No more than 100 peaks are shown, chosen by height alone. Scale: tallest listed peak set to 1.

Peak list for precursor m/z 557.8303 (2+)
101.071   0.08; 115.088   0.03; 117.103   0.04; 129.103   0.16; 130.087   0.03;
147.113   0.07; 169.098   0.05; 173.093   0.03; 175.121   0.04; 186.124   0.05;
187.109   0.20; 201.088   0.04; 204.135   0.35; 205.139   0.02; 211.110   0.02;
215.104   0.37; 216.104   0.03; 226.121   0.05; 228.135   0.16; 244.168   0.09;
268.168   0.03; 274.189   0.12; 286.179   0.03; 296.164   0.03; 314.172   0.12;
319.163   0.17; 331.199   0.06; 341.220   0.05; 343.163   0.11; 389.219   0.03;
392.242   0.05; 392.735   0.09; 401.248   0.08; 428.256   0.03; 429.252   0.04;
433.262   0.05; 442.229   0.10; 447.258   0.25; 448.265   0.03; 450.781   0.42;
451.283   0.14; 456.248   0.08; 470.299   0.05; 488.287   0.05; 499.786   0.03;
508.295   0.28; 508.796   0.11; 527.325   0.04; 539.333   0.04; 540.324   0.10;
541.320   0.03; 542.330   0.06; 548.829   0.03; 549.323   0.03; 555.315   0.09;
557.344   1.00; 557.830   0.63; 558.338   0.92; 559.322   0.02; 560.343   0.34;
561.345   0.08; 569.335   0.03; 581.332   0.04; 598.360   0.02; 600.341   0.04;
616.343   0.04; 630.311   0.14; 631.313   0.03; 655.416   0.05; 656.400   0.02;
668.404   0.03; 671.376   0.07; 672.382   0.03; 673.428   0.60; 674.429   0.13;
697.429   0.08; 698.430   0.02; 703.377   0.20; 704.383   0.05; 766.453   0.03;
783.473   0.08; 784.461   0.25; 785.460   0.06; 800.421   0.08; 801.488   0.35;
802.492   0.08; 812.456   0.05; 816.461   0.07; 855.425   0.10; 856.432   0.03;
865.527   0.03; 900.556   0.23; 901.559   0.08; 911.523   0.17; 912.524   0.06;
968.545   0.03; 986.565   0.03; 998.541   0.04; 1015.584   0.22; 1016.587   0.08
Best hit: VDVQLLKDGK
Match confidence: 99%
Lower-ranked matches: -
PTMs: none
Monoisotopic mass: 1113.6394 Da
Share of listed intensity explained: 64%
Bond coverage: 9 of 9
From protein: S-layer protein (slp, Q6M088)
Location: 310-319
Species: Methanococcus maripaludis
Order taken from the database: none
Fragment matches: 101.071 [Q immonium] | 129.103 [y1-H2O] | 130.087 [y1-NH3] | 147.113 [y1] | 187.109 [a2] | 204.135 [y2] | 205.139 [y2 isotope] | 215.104 [b2] | 228.135 [internal VQ] | 286.179 [a3] | 296.164 [b3-H2O] | 314.172 [b3] | 319.163 [y3] | 341.220 [internal VQL] | 343.163 [internal DVQ] | 392.242 [y7-H2O^2] | 392.735 [y7-NH3^2] | 401.248 [y7^2] | 429.252 [y4-H2O] | 442.229 [b4] | 447.258 [y4] | 448.265 [y4 isotope] | 450.781 [y8^2] | 451.283 [y8^2 isotope] | 456.248 [internal DVQL] | 470.299 [internal LLKD] | 499.786 [y9-NH3^2] | 508.295 [y9^2] | 508.796 [y9^2 isotope] | 527.325 [a5] | 542.330 [y5-H2O] | 548.829 [parent-H2O^2] | 555.315 [b5] | 557.830 [parent^2] | 560.343 [y5] | 561.345 [y5 isotope] | 655.416 [y6-H2O] | 656.400 [y6-NH3] | 668.404 [b6] | 673.428 [y6] | 674.429 [y6 isotope] | 783.473 [y7-H2O] | 784.461 [y7-NH3] | 785.460 [y7-NH3 isotope] | 801.488 [y7] | 802.492 [y7 isotope] | 900.556 [y8] | 901.559 [y8 isotope] | 911.523 [b8] | 912.524 [b8 isotope] | 968.545 [b9] | 1015.584 [y9] | 1016.587 [y9 isotope]
Likely interfering peptide: GKLESDPQISQVDVR [z=3] - 175.121 [y1] | 186.124 [b2] | 274.189 [y2] | 389.219 [y3] | 428.256 [b4] | 488.287 [y4] | 616.343 [y5] | 630.311 [b6] | 703.377 [y6] | 816.461 [y7] | 855.425 [b8]

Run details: The study's record names Nitratidesulfovibrio vulgaris str. Hildenborough and Methanococcus maripaludis S2. enzyme=trypsin. Mass spectrometer Orbitrap Exploris 480, fragmentation HCD.